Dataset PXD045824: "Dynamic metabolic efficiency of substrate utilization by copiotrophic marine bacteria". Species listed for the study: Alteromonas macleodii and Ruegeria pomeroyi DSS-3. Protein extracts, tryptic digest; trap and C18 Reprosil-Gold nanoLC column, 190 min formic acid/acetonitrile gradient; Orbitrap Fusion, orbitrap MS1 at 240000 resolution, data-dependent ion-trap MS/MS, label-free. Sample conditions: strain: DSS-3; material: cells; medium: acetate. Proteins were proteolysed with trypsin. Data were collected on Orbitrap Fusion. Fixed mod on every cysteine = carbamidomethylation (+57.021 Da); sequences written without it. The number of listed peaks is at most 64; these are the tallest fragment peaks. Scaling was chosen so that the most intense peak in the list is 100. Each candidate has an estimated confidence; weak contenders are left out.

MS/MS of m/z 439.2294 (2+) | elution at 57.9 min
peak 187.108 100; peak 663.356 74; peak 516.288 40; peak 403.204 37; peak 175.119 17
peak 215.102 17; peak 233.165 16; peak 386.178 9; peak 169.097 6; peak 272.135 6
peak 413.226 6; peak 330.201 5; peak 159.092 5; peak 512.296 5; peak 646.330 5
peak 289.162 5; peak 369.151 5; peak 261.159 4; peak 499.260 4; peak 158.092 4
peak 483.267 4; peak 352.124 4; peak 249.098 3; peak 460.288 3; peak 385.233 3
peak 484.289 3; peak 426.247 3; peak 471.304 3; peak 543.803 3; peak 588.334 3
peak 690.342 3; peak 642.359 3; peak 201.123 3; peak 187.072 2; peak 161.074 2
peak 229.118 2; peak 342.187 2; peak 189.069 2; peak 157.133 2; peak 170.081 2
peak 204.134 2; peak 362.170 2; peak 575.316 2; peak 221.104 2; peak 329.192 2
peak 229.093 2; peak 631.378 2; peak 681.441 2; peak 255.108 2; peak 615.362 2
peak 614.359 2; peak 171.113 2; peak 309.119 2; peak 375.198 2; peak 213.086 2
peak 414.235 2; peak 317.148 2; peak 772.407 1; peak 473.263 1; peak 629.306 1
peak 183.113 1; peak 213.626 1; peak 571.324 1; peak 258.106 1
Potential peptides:
#1 DVFLNNR, very strong, 99%
Modified residues: none
Elemental formula: C38H60N12O12
Matched intensity: 73%
Cleavages seen: 5 of 6
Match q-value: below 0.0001
Taxon: Ruegeria pomeroyi
Precursor neutral mass: 876.444 Da
Fragment annotation: [(158.092, "y1-NH3"), (175.119, "y1"), (187.108, "a2"), (215.102, "b2"), (229.093, "int. NN"), (233.165, "int. FL-CO"), (261.159, "int. FL"), (272.135, "y2-NH3"), (289.162, "y2"), (362.170, "b3"), (386.178, "y3-NH3"), (403.204, "y3"), (499.260, "y4-NH3"), (516.288, "y4"), (646.330, "y5-NH3"), (663.356, "y5")]
Looks chimeric with: RGQAVLDDTALR, 3+, precursor 438.91. Ions: b3 342.187, b4 413.226, y4 460.288, b5 512.296, y5 575.316, y6 690.342